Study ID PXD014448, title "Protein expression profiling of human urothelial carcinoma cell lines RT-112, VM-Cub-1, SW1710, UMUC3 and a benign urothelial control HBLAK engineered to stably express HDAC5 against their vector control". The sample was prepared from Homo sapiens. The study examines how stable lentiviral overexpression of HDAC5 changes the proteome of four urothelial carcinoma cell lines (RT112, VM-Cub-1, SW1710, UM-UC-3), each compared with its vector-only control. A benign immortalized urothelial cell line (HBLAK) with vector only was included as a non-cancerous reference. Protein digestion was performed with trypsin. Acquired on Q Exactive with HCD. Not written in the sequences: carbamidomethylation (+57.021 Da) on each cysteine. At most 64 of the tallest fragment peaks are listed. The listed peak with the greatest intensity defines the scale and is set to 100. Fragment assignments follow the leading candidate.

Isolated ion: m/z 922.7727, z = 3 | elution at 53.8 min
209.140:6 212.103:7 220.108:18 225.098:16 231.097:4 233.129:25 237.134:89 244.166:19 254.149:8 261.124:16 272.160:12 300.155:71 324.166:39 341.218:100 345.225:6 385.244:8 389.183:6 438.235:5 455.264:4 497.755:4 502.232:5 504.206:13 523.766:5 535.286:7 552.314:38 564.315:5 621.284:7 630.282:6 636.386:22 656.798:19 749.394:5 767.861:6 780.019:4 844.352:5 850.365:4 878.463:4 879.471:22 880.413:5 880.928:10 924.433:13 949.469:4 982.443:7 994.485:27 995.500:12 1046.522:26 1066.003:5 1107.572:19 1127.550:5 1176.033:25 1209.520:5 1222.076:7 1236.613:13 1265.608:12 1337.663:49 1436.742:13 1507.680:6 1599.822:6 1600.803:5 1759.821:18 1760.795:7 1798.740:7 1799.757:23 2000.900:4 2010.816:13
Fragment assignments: 345.225 -> y3, 636.386 -> y5, 879.471 -> y7, 994.485 -> y8, 497.755 -> y8²⁺, 1107.572 -> y9, 1236.613 -> y10, 1337.663 -> y11, 1436.742 -> y12, 1599.822 -> y13, 1759.821 -> y14, 880.413 -> y14²⁺, 1066.003 -> y17²⁺, 1222.076 -> y21²⁺, 1265.608 -> y22²⁺, 237.134 -> b2, 324.166 -> b3, 749.394 -> b8, 2000.900 -> y16-NH3, 209.140 -> a2
Suggested sequence: VHSPSGALEECYVTEIDQDKYAVR (99%)
Mods: only the fixed ones; Elemental formula: C119H184N32O42S; Calculated monoisotopic mass: 2765.2967 Da; Matched intensity: 38%; Source protein: Filamin-A (FLNA, P21333); Location: 2368-2391; Species: Homo sapiens; Neutral mass: 2765.296 Da; Residues the ladder does not order: V1-H2, P4-A7, Q18-D19, K20-Y21, A22-R24